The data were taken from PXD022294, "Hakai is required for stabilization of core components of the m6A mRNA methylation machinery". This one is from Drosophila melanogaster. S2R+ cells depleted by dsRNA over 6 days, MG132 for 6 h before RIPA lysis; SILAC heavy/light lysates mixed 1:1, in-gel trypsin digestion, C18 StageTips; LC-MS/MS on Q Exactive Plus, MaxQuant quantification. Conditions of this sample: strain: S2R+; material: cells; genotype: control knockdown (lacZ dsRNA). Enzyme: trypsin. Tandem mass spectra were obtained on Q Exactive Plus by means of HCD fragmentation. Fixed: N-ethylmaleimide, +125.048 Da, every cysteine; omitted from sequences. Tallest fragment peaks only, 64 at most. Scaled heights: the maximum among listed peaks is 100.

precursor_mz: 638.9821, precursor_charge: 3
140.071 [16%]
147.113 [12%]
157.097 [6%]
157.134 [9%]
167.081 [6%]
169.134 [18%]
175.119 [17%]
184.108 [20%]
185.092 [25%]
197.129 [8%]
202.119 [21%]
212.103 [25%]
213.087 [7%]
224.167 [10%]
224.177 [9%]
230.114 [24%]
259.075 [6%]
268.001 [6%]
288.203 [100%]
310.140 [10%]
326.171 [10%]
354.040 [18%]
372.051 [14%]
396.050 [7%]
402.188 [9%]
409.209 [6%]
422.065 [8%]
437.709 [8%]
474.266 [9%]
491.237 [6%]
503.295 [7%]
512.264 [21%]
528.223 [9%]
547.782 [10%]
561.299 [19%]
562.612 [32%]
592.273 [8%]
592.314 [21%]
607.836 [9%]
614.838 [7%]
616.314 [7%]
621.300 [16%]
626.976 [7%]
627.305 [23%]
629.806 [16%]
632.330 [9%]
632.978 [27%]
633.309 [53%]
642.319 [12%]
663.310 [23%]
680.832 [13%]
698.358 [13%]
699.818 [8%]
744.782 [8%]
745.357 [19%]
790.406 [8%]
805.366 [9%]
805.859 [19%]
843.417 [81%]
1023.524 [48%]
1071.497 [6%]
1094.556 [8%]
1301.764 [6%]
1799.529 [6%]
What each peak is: no assignments
Candidate sequences: no confident match
Precursor neutral mass: 1913.924 Da